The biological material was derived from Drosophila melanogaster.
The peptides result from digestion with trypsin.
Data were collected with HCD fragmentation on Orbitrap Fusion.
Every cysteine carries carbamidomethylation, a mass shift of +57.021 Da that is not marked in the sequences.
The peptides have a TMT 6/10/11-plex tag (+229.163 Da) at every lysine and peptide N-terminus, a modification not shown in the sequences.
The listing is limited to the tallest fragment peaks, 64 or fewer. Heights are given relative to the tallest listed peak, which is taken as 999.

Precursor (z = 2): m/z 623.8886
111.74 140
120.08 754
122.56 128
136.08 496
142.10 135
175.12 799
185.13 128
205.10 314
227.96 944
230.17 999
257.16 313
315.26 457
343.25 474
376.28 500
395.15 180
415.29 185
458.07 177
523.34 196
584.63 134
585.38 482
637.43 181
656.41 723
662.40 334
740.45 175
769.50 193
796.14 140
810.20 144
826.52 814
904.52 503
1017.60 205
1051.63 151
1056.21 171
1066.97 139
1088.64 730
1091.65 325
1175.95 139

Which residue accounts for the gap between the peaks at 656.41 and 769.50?
Subtraction gives 113.09, which matches the residue mass of leucine or isoleucine (L/I) (113.08).

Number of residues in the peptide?
Residues: 9.

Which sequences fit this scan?
- LLEAIGFVR | firm, 99%

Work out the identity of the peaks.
[(230.17, "tag ion"), (826.52, "b6"), (175.12, "y1"), (120.08, "immonium F"), (656.41, "b4"), (904.52, "y8"), (585.38, "b3"), (343.25, "b1"), (315.26, "a1"), (662.40, "y6"), (205.10, "GF internal"), (257.16, "y2-NH3"), (769.50, "b5"), (185.13, "AI internal")]